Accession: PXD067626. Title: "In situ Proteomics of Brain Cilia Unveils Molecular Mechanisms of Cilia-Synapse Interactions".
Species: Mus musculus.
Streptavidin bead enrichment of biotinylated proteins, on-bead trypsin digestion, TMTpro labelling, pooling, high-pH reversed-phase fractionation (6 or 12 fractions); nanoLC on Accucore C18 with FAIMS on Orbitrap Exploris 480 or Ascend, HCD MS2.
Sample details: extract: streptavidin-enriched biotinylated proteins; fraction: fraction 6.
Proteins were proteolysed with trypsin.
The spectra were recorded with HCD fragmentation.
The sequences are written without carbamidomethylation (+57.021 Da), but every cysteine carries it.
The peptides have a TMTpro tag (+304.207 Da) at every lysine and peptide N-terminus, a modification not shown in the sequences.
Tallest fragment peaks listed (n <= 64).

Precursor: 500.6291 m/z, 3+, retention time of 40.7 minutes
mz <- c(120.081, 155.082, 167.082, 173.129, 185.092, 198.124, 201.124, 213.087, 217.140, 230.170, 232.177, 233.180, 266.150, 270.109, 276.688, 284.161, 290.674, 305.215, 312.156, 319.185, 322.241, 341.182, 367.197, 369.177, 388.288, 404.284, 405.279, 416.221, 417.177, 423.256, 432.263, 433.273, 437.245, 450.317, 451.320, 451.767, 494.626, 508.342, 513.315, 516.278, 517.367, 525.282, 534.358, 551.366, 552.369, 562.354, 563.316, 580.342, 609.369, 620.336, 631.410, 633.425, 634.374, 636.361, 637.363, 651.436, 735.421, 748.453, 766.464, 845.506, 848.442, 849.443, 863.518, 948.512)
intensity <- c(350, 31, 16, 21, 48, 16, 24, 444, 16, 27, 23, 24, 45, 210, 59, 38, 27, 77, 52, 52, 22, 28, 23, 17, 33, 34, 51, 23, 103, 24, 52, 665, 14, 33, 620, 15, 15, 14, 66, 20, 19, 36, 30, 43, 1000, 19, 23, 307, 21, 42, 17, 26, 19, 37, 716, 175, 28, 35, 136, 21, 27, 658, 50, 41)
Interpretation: QFGPDVTK (prob. 99%)
Mods: only the fixed ones | Monoisotopic mass: 1498.8641 Da | Explained intensity: 88% | Cleavages seen: 7 of 7 | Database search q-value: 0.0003 | Protein's organism: Mus musculus | Precursor neutral mass: 1498.865 Da | Residues the ladder does not order: none
Identified fragments: 120.081 = Imm-F, 155.082 = internal GP, 173.129 = internal VT-CO, 185.092 = internal PD-CO, 201.124 = internal VT, 213.087 = internal PD, 270.109 = internal GPD, 276.688 = y2 2+, 305.215 = intact tag, 312.156 = internal PDV, 369.177 = internal GPDV, 405.279 = a1, 417.177 = internal FGPD, 423.256 = y5-H2O 2+, 432.263 = y5 2+, 433.273 = b1, 451.320 = y1, 451.767 = y6-H2O 2+, 494.626 = precursor-H2O 3+, 534.358 = y2-H2O, 552.369 = y2, 563.316 = b2-NH3, 580.342 = b2, 609.369 = a3, 620.336 = b3-NH3, 633.425 = y3-H2O, 637.363 = b3, 651.436 = y3, 748.453 = y4-H2O, 766.464 = y4, 845.506 = y5-H2O, 849.443 = b5, 863.518 = y5, 948.512 = b6